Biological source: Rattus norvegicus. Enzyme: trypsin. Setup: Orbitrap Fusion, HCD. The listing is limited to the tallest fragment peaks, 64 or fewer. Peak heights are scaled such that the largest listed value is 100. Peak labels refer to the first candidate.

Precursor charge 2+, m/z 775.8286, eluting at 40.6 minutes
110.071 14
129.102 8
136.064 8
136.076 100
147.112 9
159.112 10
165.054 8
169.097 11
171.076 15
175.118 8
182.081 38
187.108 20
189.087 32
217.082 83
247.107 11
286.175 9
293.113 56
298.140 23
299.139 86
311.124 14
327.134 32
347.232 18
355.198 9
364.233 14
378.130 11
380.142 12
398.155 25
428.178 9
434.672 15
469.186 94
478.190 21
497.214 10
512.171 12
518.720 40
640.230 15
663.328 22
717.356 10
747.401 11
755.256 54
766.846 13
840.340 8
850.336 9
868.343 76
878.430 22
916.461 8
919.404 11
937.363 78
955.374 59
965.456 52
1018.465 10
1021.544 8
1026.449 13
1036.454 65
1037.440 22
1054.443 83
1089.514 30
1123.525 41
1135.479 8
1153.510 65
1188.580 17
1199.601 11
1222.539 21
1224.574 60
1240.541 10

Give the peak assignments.
182.081 y1 +Y | 311.124 y2 +E | 398.155 y3 +S | 512.171 b5 | 640.230 b6 +Q | 755.256 b7 +D | 378.130 b7 2+ | 868.343 b8 +I | 434.672 b8 2+ | 955.374 b9 +S | 478.190 b9 2+ | 1054.443 b10 +V | 1153.510 b11 +V | 1240.541 b12 +S | 293.113 y2-H2O | 380.142 y3-H2O | 850.336 b8-H2O | 937.363 b9-H2O | 469.186 b9-H2O 2+ | 518.720 b10-H2O 2+ | 1222.539 b12-H2O | 1026.449 a10 | 159.112 internal-SV-CO | 169.097 internal-SV-H2O | 187.108 internal-SV | 189.087 internal-SE-CO | 217.082 internal-SE | 286.175 internal-SVV | 110.071 imm. H | 136.076 imm. Y

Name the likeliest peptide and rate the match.
1) HDSGDQDISVVSEY - 0.90

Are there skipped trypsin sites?
None present.

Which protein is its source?
5'-nucleotidase (Nt5e, P21588), residues 520 to 533.